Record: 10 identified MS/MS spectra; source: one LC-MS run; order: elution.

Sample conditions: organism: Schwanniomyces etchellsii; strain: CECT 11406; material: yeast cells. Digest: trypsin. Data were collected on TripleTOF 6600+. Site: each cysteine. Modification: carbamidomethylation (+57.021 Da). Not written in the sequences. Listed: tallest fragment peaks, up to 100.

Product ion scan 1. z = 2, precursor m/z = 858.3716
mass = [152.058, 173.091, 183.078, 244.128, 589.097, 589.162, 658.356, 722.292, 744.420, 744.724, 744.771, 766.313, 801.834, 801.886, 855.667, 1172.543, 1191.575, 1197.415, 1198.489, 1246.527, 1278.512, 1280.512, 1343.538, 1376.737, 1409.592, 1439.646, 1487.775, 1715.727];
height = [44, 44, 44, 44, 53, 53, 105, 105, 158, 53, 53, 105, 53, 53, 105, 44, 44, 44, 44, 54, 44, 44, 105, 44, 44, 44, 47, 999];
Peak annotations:
ion	m/z
y11+	1343.538
y13++	766.313
y14++	801.834
b12+	1246.527
b13+	1409.592
precursor+	1715.727
Ranking:
#1 LAGMESDAERDAYCK (confidence 90%)

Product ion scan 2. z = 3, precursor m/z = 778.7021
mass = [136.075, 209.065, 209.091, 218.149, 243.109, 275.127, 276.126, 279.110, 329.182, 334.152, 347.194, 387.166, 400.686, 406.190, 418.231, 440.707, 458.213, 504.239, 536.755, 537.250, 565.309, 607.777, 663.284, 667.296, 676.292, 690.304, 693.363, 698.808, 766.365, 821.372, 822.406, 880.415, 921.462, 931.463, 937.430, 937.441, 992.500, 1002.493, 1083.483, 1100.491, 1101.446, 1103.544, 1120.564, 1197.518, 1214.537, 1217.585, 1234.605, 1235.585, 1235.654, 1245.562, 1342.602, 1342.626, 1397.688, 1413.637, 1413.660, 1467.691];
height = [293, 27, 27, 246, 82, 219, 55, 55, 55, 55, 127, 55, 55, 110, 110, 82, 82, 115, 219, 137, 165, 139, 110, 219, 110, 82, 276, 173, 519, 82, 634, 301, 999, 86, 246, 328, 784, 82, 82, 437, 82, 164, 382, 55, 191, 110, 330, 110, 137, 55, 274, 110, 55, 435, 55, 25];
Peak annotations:
ion	m/z
y2+	218.149
y3+	347.194
y4+	418.231
y5+	565.309
y6+	693.363
y7+	822.406
y8+	921.462
y9+	992.500
y10+	1120.564
y11+	1234.605
y12+	1397.688
b2+	275.127
b4+	504.239
b5+	667.296
b5++	334.152
b6+	766.365
b7+	880.415
b7++	440.707
b8+	937.430
b9+	1100.491
b10+	1214.537
b10++	607.777
b11+	1342.602
b12+	1413.637
b14++	821.372
y3-H2O+	329.182
y10-NH3+	1103.544
y11-NH3+	1217.585
b9-NH3+	1083.483
b10-NH3+	1197.518
b11-NH3++	663.284
b12-NH3++	698.808
NQ internal	243.109
imm Y	136.075
Ranking:
#1 HHQTYVNGYNQAVEQFAEAK (confidence 99%)

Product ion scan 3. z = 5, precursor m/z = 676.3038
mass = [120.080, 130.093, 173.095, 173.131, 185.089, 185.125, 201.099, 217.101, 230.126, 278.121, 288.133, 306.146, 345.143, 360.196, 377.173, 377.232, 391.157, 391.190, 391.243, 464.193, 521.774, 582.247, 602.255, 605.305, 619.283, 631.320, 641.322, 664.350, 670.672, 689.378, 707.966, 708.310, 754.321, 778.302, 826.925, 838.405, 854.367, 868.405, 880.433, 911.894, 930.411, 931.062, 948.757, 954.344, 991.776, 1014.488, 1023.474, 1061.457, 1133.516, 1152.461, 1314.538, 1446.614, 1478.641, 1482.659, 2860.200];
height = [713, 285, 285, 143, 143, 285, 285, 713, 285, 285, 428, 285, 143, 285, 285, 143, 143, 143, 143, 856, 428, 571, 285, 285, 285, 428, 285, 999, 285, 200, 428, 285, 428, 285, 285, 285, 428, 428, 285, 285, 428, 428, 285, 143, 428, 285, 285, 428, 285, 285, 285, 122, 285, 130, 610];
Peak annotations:
ion	m/z
y8+	868.405
y10+	1133.516
y16++	911.894
y19++	1061.457
y19+++	707.966
y24+++	930.411
y25+	2860.200
y26+++	991.776
b3+	306.146
y26-NH3++	1478.641
b2-H2O+	217.101
b3-H2O+	288.133
TQD internal	345.143
imm F	120.080
Ranking:
#1 FSAVIATQDWHPSDHCSFASQHGSEPYTSK (confidence 90%)

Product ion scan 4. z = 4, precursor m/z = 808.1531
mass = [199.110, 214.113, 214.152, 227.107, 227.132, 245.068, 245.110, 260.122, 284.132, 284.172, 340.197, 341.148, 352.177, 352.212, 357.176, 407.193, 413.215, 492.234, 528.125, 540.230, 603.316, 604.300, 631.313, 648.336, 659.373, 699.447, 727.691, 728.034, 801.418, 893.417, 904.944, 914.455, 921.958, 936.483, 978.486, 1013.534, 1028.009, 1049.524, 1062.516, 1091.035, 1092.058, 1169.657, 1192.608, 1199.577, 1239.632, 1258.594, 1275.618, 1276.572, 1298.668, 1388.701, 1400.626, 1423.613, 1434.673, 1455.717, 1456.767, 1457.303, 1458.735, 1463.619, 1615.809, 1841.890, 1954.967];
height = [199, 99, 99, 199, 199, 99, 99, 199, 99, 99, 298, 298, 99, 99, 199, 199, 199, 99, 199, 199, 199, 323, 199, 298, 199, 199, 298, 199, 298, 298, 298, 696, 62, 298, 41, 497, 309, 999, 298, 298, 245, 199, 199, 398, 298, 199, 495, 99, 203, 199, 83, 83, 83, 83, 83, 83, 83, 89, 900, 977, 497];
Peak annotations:
ion	m/z
y2+	284.172
y9+	1062.516
y10+	1199.577
y11+	1298.668
y16+	1841.890
y17+	1954.967
y19++	1091.035
y19+++	727.691
b3+	407.193
b5+	648.336
b9+	1049.524
b11+	1275.618
b12+	1388.701
b2-NH3+	227.107
b5-NH3+	631.313
b11-NH3+	1258.594
EIN internal	357.176
Ranking:
#1 DKYIQSSINPEINQSDVVHLGENEVHHK (confidence 90%)

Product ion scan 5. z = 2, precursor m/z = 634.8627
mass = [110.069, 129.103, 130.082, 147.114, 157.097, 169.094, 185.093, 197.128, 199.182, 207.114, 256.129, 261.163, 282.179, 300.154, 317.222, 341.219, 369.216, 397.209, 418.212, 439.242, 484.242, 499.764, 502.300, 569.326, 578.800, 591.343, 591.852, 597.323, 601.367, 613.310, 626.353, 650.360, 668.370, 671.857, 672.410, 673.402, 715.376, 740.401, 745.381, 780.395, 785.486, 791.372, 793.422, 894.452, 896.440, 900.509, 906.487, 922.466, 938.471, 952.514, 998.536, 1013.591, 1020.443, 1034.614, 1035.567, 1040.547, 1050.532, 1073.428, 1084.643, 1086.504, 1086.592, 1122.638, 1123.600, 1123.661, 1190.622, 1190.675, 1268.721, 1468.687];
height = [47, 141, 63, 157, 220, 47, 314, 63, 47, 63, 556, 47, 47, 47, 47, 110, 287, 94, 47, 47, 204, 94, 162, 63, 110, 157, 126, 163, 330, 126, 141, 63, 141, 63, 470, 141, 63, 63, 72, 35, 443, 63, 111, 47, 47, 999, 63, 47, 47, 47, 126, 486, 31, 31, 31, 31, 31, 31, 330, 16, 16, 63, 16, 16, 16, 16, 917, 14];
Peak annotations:
ion	m/z
y1+	147.114
y3+	317.222
y5+	502.300
y6+	601.367
y7+	672.410
y8+	785.486
y9+	900.509
y10+	1013.591
y11+	1084.643
y12++	591.343
b2+	185.093
b3+	256.129
b4+	369.216
b5+	484.242
b6+	597.323
b7+	668.370
b10+	952.514
y1-H2O+	129.103
b7-H2O+	650.360
a2+	157.097
a4+	341.219
precursor-NH3++	626.353
precursor+	1268.721
ALD internal	300.154
PALD internal	397.209
Ranking:
#1 SPALDLAVNAAVK (confidence 99%)

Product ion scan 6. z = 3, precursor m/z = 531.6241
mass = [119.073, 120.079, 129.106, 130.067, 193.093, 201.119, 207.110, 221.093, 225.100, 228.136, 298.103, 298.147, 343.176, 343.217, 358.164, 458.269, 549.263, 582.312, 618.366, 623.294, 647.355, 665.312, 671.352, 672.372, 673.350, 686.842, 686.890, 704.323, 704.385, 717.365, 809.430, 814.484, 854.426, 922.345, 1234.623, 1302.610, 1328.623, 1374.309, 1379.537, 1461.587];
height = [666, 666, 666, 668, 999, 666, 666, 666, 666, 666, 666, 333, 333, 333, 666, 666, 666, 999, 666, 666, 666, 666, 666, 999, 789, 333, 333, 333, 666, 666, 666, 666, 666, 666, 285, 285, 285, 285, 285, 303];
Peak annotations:
ion	m/z
y5+	672.372
y6+	809.430
y10++	618.366
y11++	686.890
b2+	221.093
b6+	671.352
b10++	582.312
y3-NH3++	207.110
Ranking:
#1 GYHSLILHLEWPK (confidence 99%)

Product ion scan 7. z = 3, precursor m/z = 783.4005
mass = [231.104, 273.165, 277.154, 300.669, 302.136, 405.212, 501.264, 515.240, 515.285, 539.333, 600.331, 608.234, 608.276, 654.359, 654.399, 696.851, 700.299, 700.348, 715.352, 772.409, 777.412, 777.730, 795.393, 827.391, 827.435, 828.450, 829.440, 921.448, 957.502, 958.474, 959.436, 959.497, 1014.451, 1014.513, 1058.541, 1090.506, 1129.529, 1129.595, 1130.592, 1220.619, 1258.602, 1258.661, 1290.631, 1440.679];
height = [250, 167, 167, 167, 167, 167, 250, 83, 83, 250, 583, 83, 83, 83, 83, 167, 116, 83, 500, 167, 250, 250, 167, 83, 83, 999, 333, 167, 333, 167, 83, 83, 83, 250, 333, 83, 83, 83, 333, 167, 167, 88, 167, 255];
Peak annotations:
ion	m/z
y5+	600.331
y5++	300.669
y6+	715.352
y7+	828.450
y8+	957.502
y9+	1058.541
y10+	1129.595
y11+	1258.602
b5+	501.264
b7+	777.412
y13-H2O+	1440.679
precursor-NH3+++	777.730
IY internal	277.154
EAT internal	302.136
Ranking:
#1 SKGEVIYLEAEATEIDPVEQK (confidence 90%)

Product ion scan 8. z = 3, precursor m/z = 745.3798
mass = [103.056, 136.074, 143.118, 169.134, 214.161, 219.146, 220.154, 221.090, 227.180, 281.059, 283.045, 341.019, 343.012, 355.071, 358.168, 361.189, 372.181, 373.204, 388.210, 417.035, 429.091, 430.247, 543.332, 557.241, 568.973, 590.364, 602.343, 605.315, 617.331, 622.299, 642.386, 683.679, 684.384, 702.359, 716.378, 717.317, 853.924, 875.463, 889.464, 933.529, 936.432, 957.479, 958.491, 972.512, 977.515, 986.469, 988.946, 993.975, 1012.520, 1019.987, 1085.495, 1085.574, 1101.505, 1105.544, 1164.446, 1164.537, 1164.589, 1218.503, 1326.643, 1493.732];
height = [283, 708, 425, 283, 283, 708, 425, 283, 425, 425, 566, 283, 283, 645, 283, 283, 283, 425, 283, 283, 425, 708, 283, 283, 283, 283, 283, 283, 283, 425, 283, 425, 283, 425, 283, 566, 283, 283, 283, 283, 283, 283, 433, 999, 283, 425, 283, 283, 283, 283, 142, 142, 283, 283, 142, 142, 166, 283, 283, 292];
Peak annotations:
ion	m/z
y3+	430.247
y4+	543.332
y5+	642.386
y8+	972.512
b9+	986.469
a2+	143.118
imm Y	136.074
Ranking:
#1 GLTLEEVDELYSQDVLPWK (confidence 90%)

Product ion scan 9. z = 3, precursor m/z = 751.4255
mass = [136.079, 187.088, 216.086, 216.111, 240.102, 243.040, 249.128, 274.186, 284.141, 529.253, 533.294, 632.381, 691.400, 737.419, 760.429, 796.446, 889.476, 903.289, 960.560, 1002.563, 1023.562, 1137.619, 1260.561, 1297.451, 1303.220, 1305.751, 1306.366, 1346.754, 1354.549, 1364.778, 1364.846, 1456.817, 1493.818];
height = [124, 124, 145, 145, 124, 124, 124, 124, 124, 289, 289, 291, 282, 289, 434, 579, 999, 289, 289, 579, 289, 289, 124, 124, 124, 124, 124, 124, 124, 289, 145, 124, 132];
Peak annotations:
ion	m/z
y5+	533.294
y6+	632.381
y7+	760.429
y8+	889.476
y9+	1002.563
y13+	1456.817
b9+	796.446
b12+	1137.619
b14-NH3+	1346.754
Ranking:
#1 VVGPSSGIVVQNLIEQVVTSAR (confidence 90%)

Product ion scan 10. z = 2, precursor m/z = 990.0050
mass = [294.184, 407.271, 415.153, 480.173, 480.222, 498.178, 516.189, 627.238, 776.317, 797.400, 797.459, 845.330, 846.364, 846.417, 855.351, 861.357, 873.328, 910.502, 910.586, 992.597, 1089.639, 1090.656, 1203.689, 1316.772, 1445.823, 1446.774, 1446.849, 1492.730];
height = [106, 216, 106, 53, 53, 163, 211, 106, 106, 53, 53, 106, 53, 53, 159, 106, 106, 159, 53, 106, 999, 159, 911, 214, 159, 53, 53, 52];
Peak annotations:
ion	m/z
y2+	294.184
y3+	407.271
y8+	992.597
y9+	1089.639
y10+	1203.689
y11+	1316.772
y12+	1445.823
b4-H2O+	415.153
b5-H2O+	516.189
Ranking:
#1 ESDTTELNPDILMIIFK (confidence 90%)